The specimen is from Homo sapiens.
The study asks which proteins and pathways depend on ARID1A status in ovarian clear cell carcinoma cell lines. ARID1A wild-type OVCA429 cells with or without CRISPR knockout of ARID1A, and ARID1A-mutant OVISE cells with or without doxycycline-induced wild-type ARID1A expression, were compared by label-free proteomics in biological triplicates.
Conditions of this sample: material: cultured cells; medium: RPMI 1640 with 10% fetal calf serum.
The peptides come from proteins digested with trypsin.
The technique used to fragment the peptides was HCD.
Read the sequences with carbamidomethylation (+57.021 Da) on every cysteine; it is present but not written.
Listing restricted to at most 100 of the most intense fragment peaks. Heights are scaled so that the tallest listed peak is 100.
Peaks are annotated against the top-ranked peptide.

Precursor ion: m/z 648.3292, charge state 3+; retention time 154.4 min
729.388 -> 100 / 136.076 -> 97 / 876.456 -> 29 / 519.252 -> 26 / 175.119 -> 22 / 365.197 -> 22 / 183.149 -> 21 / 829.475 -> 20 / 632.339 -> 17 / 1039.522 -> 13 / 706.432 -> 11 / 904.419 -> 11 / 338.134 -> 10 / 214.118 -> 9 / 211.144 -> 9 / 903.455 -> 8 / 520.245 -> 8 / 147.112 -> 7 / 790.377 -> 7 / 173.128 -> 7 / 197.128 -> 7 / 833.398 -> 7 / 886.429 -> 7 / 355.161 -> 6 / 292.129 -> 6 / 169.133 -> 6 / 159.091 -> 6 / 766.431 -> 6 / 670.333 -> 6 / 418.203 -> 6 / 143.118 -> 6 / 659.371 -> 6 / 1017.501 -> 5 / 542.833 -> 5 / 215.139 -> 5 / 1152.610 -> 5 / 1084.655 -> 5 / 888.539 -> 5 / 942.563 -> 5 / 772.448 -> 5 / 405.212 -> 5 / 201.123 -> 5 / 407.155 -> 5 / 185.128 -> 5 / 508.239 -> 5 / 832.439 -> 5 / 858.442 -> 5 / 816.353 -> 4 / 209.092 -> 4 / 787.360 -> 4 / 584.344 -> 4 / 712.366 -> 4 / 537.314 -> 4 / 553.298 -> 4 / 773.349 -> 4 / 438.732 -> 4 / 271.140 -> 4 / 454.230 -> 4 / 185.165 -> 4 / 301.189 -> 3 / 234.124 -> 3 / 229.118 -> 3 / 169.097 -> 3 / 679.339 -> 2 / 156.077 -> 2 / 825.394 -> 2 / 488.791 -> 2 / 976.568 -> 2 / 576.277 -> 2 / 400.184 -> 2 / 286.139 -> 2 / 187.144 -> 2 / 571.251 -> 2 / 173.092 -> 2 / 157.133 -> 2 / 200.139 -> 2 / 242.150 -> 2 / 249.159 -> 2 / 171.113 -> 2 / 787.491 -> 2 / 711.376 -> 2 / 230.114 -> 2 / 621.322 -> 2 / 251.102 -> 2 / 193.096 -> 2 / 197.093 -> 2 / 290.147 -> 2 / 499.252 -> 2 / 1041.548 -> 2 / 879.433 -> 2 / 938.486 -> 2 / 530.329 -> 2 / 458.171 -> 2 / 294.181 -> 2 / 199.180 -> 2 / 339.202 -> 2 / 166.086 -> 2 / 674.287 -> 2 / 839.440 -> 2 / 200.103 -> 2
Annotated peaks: y1+ +R 175.119, y2+ +D 290.147, y3+ +Q 418.203, y4+ +T 519.252, y5+ +I 632.339, y6+ +P 729.388, y6++ 365.197, y7+ +F 876.456, y7++ 438.732, y8+ +Y 1039.522, y9+ +L 1152.610, b2+ +VN 214.118, b3+ +G 271.140, b5+ +ID 499.252, b7+ +YQ 790.377, b8+ +L 903.455, y6-H2O+ 711.376, y6-NH3+ 712.366, y7-H2O+ 858.442, b2-NH3+ 197.093, b7-NH3+ 773.349, b8-NH3+ 886.429, internal GI-CO 143.118, internal GI 171.113, internal PI-CO 183.149, internal IT-CO 187.144, internal IT-H2O 197.128, internal ID-CO 201.123, internal PI 211.144, internal IT 215.139, internal ID 229.118, internal TQ 230.114, internal QL 242.150, internal GID 286.139, internal YQ 292.129, internal NGID 400.184, internal YQL 405.212, internal DYQ 407.155, Imm-Y 136.076
Likeliest peptide: VNGIDYQLYFPITQDR via the M+1 peak (probable)
Elemental formula: C89H132N22O27 | Monoisotopic mass: 1940.9632 Da | Taxon: Homo sapiens | Observed mass: 1941.966 Da (M+1 peak)